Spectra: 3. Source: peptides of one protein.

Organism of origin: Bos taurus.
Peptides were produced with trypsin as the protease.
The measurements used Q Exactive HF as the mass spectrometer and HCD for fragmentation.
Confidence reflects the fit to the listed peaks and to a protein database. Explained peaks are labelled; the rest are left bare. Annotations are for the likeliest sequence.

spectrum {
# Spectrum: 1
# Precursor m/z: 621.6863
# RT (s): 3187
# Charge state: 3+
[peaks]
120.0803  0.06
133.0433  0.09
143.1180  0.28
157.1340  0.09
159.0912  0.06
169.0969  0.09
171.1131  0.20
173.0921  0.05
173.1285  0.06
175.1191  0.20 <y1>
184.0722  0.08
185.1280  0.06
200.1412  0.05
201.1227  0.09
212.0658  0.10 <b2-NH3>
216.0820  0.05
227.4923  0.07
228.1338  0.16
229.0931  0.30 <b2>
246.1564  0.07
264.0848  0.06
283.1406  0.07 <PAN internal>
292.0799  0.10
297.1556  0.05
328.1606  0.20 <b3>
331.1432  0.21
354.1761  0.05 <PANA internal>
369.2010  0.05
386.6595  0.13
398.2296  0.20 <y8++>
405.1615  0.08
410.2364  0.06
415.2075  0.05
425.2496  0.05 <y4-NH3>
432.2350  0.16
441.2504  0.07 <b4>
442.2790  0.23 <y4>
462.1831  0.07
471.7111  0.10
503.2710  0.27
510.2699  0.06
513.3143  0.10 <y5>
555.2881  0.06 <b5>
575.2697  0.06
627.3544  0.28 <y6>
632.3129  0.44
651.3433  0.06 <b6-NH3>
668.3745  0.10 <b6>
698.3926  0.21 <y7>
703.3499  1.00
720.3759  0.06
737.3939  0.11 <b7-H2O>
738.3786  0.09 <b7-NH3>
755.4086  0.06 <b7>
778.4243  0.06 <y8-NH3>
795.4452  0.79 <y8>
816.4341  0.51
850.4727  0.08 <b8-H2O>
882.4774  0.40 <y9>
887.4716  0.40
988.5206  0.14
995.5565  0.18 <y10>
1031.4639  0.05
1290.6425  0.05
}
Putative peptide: NNVLNISILSPANAPIGR [firm, 99%]

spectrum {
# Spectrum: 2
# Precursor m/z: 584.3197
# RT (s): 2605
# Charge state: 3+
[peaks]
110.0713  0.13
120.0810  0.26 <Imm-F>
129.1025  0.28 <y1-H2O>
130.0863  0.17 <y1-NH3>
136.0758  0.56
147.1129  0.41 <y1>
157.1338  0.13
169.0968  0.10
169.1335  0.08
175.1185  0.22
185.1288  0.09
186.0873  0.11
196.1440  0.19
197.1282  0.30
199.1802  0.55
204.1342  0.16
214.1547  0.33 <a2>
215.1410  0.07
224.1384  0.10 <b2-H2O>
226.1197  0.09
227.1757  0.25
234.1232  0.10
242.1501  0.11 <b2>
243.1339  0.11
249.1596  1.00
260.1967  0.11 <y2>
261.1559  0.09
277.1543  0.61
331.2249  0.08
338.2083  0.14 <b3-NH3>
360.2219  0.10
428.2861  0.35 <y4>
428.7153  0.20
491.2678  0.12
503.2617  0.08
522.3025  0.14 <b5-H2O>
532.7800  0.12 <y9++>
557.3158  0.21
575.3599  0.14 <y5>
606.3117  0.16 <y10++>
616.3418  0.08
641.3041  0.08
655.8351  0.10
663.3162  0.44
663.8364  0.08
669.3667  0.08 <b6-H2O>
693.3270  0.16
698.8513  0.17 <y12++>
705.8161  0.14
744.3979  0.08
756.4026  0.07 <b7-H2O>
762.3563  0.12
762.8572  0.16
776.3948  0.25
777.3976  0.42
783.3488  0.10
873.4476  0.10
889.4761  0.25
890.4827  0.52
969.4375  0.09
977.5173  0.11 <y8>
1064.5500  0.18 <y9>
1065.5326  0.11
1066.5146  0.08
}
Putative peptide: QLLANFSC(cam)NKFPAIK [good, 90%]

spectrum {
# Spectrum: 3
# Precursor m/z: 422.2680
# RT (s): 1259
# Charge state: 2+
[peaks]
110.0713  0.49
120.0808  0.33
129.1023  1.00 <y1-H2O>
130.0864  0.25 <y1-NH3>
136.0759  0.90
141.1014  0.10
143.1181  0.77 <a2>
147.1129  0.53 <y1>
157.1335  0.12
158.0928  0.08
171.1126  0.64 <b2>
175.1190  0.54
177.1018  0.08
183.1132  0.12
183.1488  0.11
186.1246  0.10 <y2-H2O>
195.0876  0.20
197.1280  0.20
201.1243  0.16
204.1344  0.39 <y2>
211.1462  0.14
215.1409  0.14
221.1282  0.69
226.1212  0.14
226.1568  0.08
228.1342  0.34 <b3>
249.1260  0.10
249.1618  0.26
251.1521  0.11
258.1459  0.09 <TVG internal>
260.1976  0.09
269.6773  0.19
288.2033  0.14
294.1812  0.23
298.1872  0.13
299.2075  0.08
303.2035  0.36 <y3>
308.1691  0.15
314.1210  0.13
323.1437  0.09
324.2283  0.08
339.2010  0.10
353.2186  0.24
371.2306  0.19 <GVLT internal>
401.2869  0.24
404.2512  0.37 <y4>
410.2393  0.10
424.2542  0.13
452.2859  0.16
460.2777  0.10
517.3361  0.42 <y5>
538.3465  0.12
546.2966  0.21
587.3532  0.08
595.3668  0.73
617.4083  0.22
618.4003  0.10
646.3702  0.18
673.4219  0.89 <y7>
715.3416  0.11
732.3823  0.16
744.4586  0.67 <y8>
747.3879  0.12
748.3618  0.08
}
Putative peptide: VAGVLTVGK [firm, 99%]

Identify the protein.
Protein-glutamine gamma-glutamyltransferase E (TGM3, A6QP57).

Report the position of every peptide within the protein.
NNVLNISILSPANAPIGR (92-109), VAGVLTVGK (487-495), QLLANFSCNKFPAIK (668-682).

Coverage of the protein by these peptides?
They account for 42 of the protein's 691 residues (6%).